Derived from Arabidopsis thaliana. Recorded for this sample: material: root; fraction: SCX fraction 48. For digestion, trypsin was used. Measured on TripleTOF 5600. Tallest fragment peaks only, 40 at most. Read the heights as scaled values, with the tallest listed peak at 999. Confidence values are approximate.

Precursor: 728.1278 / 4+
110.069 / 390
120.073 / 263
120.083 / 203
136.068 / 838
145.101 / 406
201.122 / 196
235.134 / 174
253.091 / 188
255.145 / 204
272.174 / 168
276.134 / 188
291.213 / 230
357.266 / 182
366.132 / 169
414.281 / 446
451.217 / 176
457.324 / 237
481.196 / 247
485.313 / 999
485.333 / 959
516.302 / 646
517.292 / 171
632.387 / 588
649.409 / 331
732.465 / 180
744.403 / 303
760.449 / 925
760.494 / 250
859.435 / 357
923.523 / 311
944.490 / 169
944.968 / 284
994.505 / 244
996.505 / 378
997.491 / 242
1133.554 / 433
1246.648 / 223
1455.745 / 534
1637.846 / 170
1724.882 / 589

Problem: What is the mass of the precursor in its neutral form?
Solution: Take the m/z, subtract 1.00728, multiply what remains by 4, and you get 2908.482 Da.

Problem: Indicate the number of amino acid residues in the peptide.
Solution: It has 23 residues.

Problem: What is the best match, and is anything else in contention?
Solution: [+144.1021]-VLGAFQYVYSDIYLHHDIDLMPR
Estimated confidence: high, 99%
Lower-ranked matches: nothing close

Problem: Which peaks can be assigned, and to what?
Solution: H immonium 110.069, F immonium 120.083, y2-17 255.145, y2 272.174, int. FQ 276.134, b2 357.266, int. YSD 366.132, b3 414.281, a4 457.324, b4 485.313, y4 516.302, b5 632.387, y6 744.403, b6 760.449, y7 859.435, b7 923.523, y8 996.505, y9 1133.554, y10 1246.648

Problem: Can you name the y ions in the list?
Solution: y2, y4, y6, y7, y8, y9 and y10.